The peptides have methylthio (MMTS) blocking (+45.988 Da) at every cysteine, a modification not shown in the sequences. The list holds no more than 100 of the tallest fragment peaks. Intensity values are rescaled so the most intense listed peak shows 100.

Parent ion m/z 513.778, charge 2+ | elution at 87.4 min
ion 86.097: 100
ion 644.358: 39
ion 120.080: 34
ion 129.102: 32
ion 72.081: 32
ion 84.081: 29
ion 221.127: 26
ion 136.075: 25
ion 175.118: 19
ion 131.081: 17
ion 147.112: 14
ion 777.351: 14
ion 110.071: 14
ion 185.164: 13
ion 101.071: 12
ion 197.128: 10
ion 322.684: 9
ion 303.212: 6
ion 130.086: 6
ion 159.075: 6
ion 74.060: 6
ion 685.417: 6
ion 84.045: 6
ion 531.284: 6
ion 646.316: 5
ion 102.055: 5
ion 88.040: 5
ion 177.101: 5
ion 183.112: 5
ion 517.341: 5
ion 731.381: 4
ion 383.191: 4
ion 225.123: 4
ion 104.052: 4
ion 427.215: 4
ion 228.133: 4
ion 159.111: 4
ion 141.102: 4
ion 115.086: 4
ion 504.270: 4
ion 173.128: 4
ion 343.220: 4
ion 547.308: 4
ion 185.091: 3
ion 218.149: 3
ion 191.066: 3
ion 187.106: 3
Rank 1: [-17.0265]-QLASPESIAK
Est. probability: 0.99
Molecular formula: C45H75N11O16 | Bond coverage: 6 of 9 | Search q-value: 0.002 | Organism: Saccharomyces cerevisiae | Neutral mass: 1025.541 Da
Labelled peaks:
mz,ion
147.112,y1
218.149,y2
547.308,y5
644.358,y6
322.684,y6²⁺
731.381,y7
225.123,b2
383.191,b4
129.102,y1-H2O
130.086,y1-NH3
84.045,a1
197.128,a2
427.215,int PESI
84.081,K-NH3 immonium
86.097,L/I immonium
101.071,Q immonium
102.055,E immonium

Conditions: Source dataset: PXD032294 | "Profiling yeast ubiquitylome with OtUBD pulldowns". This one is from Saccharomyces cerevisiae. Conditions of this sample: material: whole cell lysate, affinity pulldown eluate; medium: YPD; time: mid-exponential phase. Proteins were proteolysed with trypsin. Measurements were performed with Q Exactive as the instrument.